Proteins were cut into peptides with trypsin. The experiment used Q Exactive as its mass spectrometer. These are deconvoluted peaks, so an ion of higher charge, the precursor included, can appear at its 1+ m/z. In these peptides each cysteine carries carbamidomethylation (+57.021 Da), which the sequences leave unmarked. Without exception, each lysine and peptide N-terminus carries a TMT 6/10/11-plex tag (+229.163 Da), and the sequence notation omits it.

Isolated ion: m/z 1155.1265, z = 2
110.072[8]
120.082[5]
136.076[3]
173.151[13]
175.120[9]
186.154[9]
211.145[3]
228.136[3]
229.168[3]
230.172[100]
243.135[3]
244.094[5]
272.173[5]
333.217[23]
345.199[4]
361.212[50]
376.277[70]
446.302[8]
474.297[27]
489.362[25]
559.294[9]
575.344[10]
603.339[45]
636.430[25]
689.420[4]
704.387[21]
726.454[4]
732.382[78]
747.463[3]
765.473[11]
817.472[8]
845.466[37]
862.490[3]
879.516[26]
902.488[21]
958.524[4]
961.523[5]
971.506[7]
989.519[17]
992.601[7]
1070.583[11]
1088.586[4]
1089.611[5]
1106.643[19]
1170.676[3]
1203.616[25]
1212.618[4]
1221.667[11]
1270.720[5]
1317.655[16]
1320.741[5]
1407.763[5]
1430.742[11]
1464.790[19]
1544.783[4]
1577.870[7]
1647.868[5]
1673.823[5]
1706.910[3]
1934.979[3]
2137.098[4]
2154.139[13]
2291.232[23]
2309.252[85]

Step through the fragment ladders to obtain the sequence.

Precursor at m/z 1155.1265 and 2+, hence neutral mass 2308.238 Da.

The y series goes from the C-terminus, and its starting value is water plus a proton (19.018):
y1 376.277: +357.259 = K(+229.16)
y2 489.362: +113.085 = L/I
y3 636.430: +147.068 = F
y4 765.473: +129.043 = E
y5 879.516: +114.043 = N
y6 992.601: +113.085 = L/I
y7 1106.643: +114.042 = N
y8 1221.667: +115.024 = D
y9 1320.741: +99.074 = V
y10 1407.763: +87.022 = S
y11 1464.790: +57.027 = G
y12 1577.870: +113.080 = L/I
y13 1706.910: +129.040 = E
Subtracting the last y ion from MH+: 602.34 = residues left unassigned

b-ion ladder, read starting at the N-terminus, from a single proton (1.007):
b1 361.212: +360.205 = M with the terminal +229.16
b2 474.297: +113.085 = L/I
b3 603.339: +129.042 = E
b4 732.382: +129.043 = E
b5 845.466: +113.084 = L/I
b6 902.488: +57.022 = G
b7 989.519: +87.031 = S
b8 1088.586: +99.067 = V
b9 1203.616: +115.030 = D
b10 1317.655: +114.039 = N
b11 1430.742: +113.087 = L/I
b12 1544.783: +114.041 = N
b13 1673.823: +129.040 = E
Delta mass, final b ion to full peptide (MH+ minus water): 617.41 = residues left unassigned

The spectrum is assigned to MLEEIGSVDNINEFIK, calculated mass 2308.239 Da. The steps do not tell L from I, so the letters chosen there are not shown by the ladders.

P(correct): 0.99
Fragment annotation: {"immonium F": 120.082, "int. NI": 228.136, "whole tag": 230.172, "int. LE": 243.135, "int. NE": 244.094, "a(1)": 333.217, "b(1)": 361.212, "y(1)": 376.277, "a(2)": 446.302, "b(2)": 474.297, "y(2)": 489.362, "a(3)": 575.344, "b(3)": 603.339, "y(3)": 636.430, "y(10)^2": 704.387, "b(4)": 732.382, "y(4)-H2O": 747.463, "y(4)": 765.473, "a(5)": 817.472, "b(5)": 845.466, "y(5)-NH3": 862.490, "y(5)": 879.516, "b(6)": 902.488, "a(7)": 961.523, "b(7)-H2O": 971.506, "b(7)": 989.519, "y(6)": 992.601, "b(8)-H2O": 1070.583, "b(8)": 1088.586, "y(7)-NH3": 1089.611, "y(7)": 1106.643, "b(9)": 1203.616, "y(8)": 1221.667, "b(10)": 1317.655, "y(9)": 1320.741, "y(10)": 1407.763, "b(11)": 1430.742, "y(11)": 1464.790, "b(12)": 1544.783, "y(12)": 1577.870, "b(13)": 1673.823, "y(13)": 1706.910, "p": 2309.252}